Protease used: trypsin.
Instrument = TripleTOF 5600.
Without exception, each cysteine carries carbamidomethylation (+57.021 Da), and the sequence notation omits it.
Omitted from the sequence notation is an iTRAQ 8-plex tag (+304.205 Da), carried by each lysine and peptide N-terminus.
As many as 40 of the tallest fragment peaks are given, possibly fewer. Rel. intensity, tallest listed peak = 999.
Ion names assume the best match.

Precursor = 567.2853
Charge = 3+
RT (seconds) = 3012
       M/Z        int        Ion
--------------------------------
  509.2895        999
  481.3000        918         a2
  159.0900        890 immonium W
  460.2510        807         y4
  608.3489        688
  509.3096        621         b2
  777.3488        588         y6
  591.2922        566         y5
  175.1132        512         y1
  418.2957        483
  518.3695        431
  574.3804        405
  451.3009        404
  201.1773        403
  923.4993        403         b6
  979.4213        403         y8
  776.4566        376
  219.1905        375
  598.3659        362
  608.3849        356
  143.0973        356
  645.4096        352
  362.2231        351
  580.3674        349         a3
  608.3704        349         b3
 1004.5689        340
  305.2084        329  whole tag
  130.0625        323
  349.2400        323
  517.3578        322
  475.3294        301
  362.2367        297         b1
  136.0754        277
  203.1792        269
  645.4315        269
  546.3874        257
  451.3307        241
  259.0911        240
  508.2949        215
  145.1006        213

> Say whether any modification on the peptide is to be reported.
No, there is none to report.

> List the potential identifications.
GFVISDWMGIDR
Certainty: 0.99
Runners-up: -

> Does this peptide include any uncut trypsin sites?
Missed cleavages: none.

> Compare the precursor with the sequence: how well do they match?
With a calculated m/z of 567.2975, the error comes to -21.5 ppm.

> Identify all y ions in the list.
y1, y4, y5, y6 and y8.